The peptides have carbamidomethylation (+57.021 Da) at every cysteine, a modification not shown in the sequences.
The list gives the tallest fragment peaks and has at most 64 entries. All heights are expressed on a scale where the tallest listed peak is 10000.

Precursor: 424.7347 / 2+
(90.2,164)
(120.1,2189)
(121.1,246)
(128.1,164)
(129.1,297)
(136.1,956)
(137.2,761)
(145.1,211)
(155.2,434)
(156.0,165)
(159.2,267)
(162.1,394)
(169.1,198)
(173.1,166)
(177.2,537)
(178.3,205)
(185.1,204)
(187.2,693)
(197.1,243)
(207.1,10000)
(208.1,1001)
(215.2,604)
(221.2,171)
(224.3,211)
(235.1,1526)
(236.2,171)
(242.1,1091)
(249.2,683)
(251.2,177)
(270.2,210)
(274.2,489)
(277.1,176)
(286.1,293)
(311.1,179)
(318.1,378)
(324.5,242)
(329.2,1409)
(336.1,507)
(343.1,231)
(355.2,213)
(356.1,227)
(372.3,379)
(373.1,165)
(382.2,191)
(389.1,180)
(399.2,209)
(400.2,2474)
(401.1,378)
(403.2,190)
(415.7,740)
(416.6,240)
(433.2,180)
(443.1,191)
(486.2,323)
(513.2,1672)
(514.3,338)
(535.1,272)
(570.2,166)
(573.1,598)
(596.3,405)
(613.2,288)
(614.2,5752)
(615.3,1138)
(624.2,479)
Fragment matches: y1 +K(+8.01) (155.2), y2 +S (242.1), y3 +S (329.2), y4 +A (400.2), y5 +L (513.2), y6 +T (614.2), b2 +SF (235.1), b3 +T (336.1), y6-H2O (596.3), b3-H2O (318.1), a2 (207.1), immonium F (120.1), y4 isotope (401.1), y5 isotope (514.3), y6 isotope (615.3)
Interpretation: SFTLASSK(+8.01)
Posterior probability: 99%
Alternatives: none close
Mods: a heavy SILAC label on K8
Chemical formula: C31[13C]6H61N7[15N]2O13
Calculated mass: 847.4531 Da
Mass error: +2.1 ppm
Bond coverage: 6 of 7
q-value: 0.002
Measured neutral mass: 847.455 Da
Stretches of unproven order: S1-F2

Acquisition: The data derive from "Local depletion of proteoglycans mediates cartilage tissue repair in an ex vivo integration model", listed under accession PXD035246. Material from Sus scrofa domesticus was analysed. Sample conditions: material: articular cartilage explant; medium: SILAC DMEM with 10% dialyzed FBS, heavy arginine and lysine. The protein sample was treated with trypsin for digestion. The fragmentation method was HCD, and the measurements were made on Orbitrap Fusion Lumos. Expect fragment mass errors of up to 0.5 m/z.